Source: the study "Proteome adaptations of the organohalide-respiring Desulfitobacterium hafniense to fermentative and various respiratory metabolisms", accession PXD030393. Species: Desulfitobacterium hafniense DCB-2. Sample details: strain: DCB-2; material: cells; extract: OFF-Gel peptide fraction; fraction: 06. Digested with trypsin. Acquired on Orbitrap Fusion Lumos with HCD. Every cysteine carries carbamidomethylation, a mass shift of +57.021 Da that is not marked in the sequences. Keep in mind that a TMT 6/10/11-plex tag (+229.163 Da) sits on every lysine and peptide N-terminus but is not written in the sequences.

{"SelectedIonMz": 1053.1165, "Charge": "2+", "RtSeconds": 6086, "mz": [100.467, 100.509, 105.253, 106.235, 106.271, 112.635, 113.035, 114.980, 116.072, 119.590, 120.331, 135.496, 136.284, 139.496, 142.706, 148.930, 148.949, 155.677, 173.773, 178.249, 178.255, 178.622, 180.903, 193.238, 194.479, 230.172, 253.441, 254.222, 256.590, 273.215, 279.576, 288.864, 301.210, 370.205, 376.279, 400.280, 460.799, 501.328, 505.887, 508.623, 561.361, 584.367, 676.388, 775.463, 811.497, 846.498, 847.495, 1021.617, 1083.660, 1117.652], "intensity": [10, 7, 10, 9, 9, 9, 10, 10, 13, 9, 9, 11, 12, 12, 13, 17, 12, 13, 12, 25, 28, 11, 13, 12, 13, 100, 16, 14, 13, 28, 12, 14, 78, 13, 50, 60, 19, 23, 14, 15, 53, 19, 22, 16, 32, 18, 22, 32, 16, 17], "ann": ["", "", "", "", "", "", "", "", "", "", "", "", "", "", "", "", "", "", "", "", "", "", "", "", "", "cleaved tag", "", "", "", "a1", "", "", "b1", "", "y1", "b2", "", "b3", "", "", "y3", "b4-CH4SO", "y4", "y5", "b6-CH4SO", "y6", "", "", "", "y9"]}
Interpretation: AVTM(+15.99)LNIASIAVDGQK (99%)
Formula: C86[13C]8H163N21[15N]2O28S
Calculated monoisotopic mass: 2104.1968 Da
Error: +10.3 ppm
Bond coverage: 9 of 15
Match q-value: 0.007
Protein: Extracellular solute-binding protein family 5 (Dhaf_0337, B8G0Y5)
Position in protein: 136-151
Protein's organism: Desulfitobacterium hafniense